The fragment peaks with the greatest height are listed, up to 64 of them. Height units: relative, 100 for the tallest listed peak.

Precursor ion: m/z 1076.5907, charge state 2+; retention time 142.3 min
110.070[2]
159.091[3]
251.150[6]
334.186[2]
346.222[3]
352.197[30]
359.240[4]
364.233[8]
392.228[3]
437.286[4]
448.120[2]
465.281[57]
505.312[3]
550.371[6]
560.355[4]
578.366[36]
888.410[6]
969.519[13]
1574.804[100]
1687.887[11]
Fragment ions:
mz,ion
110.070,immonium H
251.150,int IH
334.186,b3-H2O+
352.197,b3+
359.240,y3+
364.233,int IHL
437.286,a4+
465.281,b4+
550.371,a5+
560.355,b5-H2O+
578.366,b5+
969.519,y17++
1574.804,y14+
1687.887,y15+
Peptide matches:
  TIHLIPQLC[Methylthio]QLTGLTDAIR (confidence 0.90)
Modifications: methylthio (MMTS) blocking on C9
Calculated mass: 2151.1544 Da
Precursor error: +5.8 ppm
Explained intensity: 94%
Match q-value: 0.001

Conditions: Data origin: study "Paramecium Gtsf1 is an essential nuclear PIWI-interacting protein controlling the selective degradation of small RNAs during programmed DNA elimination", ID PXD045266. Species of origin: Paramecium triaurelia. Experimental condition: strain: 51; material: whole cells; time: about 1.5 h before onset of autogamy; extract: anti-FLAG immunoprecipitation. Cleavage enzyme: trypsin. Tandem mass spectra were obtained on LTQ Orbitrap Elite.